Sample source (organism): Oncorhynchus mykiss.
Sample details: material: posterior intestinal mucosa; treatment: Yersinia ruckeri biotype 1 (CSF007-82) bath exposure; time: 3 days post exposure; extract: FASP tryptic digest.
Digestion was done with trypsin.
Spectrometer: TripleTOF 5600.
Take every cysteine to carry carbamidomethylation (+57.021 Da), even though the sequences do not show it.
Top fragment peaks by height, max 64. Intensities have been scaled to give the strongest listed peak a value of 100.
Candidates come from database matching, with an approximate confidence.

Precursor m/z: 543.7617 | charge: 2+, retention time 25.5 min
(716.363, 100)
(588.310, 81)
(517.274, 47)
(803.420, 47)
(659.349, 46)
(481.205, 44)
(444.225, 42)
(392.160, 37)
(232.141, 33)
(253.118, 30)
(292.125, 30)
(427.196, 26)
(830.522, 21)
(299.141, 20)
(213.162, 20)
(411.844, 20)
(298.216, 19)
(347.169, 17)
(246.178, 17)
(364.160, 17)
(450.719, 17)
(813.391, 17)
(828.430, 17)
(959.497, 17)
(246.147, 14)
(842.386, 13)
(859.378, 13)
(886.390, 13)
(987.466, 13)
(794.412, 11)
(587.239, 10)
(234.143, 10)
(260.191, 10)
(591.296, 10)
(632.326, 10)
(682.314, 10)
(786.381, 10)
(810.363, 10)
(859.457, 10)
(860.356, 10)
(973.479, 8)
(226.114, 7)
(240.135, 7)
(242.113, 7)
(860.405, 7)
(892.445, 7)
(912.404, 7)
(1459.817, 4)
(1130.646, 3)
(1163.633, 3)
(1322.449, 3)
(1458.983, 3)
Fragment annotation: y2 = 232.141 | y3 = 347.169 | y5 = 517.274 | y6 = 588.310 | y7 = 659.349 | y8 = 716.363 | b11 = 912.404 | y9-NH3 = 786.381 | b6-H2O = 481.205 | internal-GPS = 242.113
ID: EGPSGAAGLDGR
ID confidence: 99%
Other contenders: n/a
Mods: none | Bonds covered: 7 of 11 | Precursor neutral mass: 1085.509 Da